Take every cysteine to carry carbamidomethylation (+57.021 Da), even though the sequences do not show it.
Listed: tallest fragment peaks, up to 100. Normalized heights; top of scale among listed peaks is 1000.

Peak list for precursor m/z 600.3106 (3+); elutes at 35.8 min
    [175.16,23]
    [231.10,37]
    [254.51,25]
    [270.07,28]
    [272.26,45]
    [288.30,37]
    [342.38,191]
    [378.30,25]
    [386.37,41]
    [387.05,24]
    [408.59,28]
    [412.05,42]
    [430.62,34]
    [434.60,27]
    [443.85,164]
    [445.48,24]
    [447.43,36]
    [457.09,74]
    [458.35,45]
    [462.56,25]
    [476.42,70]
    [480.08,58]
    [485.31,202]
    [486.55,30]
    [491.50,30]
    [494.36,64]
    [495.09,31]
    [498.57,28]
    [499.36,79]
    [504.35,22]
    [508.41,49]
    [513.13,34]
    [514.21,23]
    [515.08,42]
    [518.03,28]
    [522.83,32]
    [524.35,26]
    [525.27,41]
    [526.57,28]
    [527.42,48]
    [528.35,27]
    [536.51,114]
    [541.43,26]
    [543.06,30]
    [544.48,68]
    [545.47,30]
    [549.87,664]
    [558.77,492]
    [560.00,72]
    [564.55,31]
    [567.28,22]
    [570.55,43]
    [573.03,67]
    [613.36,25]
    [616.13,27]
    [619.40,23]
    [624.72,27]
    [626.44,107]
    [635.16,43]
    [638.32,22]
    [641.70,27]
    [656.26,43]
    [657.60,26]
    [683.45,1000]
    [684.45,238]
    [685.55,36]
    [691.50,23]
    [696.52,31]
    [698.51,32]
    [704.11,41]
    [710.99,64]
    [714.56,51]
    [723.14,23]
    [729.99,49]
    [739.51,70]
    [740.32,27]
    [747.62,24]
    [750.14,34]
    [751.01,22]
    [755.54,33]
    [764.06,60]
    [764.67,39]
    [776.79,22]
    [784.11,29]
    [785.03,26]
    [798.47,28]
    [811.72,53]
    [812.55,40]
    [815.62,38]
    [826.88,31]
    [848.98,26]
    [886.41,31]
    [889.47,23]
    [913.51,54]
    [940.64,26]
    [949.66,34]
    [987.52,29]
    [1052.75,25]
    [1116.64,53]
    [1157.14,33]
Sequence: ASDRPVLM(ox)TEPSLNPR 0.99
Modified residues: oxidation on M8; Calculated mass: 1797.9043 Da; Precursor mass error: +3.1 ppm; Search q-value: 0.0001; Protein match: Actin related protein T2 (ACTRT2, A0A8D0S6Y1); Precursor neutral mass: 1797.910 Da
Assigned peaks: 175.16 [y1]; 272.26 [y2]; 342.38 [y6++]; 386.37 [y3]; 443.85 [b8++]; 485.31 [b9-H2O++]; 527.42 [b5]; 549.87 [b10-H2O++]; 558.77 [b10++]; 626.44 [b6]; 683.45 [y6]; 684.45 [y6 isotope]; 739.51 [b7]; 740.32 [b7 isotope]; 913.51 [y8]; 987.52 [b9]; 1116.64 [b10]

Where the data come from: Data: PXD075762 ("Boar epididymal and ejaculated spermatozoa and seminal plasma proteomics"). The sample under study is from Sus scrofa domesticus. The digest was prepared with trypsin. Instrument: LTQ Orbitrap Velos; fragmentation: CID. Fragment m/z values are accurate only to about 0.5.